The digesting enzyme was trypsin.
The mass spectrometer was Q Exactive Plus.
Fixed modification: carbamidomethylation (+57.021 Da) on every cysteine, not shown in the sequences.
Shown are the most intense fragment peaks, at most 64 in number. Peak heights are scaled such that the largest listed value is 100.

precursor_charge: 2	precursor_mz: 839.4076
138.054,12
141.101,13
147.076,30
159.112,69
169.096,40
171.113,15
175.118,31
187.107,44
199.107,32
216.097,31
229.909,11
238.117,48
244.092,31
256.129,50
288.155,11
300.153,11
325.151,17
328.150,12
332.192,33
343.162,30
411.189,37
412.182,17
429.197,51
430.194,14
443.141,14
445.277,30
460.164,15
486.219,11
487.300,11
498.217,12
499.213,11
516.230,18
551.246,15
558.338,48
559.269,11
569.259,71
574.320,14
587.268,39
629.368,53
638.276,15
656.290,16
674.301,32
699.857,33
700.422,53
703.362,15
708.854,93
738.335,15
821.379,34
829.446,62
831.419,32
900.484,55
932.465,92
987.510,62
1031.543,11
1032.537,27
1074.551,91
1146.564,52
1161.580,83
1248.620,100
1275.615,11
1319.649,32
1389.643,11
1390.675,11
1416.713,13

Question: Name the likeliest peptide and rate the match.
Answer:
- SSSPASSSSAEAAAQLAR - almost certain

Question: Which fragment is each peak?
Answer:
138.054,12 ?
141.101,13 internal PA-28
147.076,30 a2
159.112,69 ?
169.096,40 internal PA
171.113,15 ?
175.118,31 y1
187.107,44 ?
199.107,32 ?
216.097,31 ?
229.909,11 ?
238.117,48 internal SPA-18
244.092,31 b3-18
256.129,50 internal SPA
288.155,11 ?
300.153,11 ?
325.151,17 ?
328.150,12 ?
332.192,33 ?
343.162,30 internal SSPA
411.189,37 ?
412.182,17 b5-18
429.197,51 ?
430.194,14 b5
443.141,14 ?
445.277,30 ?
460.164,15 ?
486.219,11 ?
487.300,11 y4
498.217,12 ?
499.213,11 b6-18
516.230,18 ?
551.246,15 ?
558.338,48 y5
559.269,11 ?
569.259,71 ?
574.320,14 ?
587.268,39 ?
629.368,53 y6
638.276,15 ?
656.290,16 ?
674.301,32 ?
699.857,33 y15-18^2
700.422,53 y7
703.362,15 ?
708.854,93 y15^2
738.335,15 ?
821.379,34 ?
829.446,62 y8
831.419,32 ?
900.484,55 y9
932.465,92 ?
987.510,62 y10
1031.543,11 ?
1032.537,27 ?
1074.551,91 y11
1146.564,52 ?
1161.580,83 y12
1248.620,100 y13
1275.615,11 ?
1319.649,32 y14
1389.643,11 ?
1390.675,11 ?
1416.713,13 y15

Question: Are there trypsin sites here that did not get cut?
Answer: No, none.

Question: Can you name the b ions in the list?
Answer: b5.

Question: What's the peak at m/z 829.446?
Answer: m/z 829.446 is labelled y8, which refers to the last 8 residues (EAAAQLAR), charge 1+.